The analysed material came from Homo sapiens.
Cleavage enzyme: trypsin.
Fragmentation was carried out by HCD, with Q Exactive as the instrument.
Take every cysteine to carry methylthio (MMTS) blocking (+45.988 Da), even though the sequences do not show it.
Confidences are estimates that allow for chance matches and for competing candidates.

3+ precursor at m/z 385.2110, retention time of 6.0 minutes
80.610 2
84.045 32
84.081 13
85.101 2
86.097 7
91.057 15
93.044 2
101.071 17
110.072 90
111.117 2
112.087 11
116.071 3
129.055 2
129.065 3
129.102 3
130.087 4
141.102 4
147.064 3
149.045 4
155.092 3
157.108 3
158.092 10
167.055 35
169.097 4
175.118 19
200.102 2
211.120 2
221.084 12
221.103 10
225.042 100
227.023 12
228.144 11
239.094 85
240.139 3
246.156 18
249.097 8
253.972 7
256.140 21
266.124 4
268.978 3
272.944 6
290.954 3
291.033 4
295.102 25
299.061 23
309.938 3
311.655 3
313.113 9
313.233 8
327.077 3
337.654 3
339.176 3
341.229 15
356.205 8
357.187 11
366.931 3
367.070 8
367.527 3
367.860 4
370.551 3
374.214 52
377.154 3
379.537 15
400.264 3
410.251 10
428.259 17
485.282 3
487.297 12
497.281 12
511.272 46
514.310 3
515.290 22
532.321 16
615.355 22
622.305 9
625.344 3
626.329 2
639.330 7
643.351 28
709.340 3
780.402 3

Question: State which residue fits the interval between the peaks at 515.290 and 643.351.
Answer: Measured gap 128.061 versus residue mass 128.059: a match to glutamine (Q).

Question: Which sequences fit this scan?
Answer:
1) RALSSQHQAR: confident, 99%

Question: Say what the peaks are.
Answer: immonium H at 110.072; y3 at 374.214; y4 at 511.272; immonium Q-NH3 at 84.045; b6 at 643.351; a6 at 615.355; b5 at 515.290; y4(2+) at 256.140; y1 at 175.118; y2 at 246.156; b4 at 428.259; immonium Q at 101.071; b3 at 341.229; p-NH3(3+) at 379.537; b5-H2O at 497.281; a5 at 487.297; b2 at 228.144; y3-NH3 at 357.187; immonium R-NH3 at 112.087; b4-H2O at 410.251; y1-NH3 at 158.092; y5-NH3 at 622.305; a3 at 313.233; y3-H2O at 356.205; immonium L/I at 86.097; y5 at 639.330; internal QH at 266.124; y1-H2O at 157.108; a4 at 400.264; b6-H2O at 625.344; y6-NH3 at 709.340; y5-NH3(2+) at 311.655; b7 at 780.402; b2-NH3 at 211.120; b6-NH3 at 626.329; internal QA at 200.102

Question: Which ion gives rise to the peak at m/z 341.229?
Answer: The signal at m/z 341.229 corresponds to b3, namely the first 3 residues (RAL), charge 1+.

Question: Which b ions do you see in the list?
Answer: b2, b3, b4, b5, b6 and b7.

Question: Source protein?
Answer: Endoplasmic reticulum chaperone BiP (HSPA5, P11021), residues 297 to 306.

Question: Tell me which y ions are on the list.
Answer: y1, y2, y3, y4 and y5.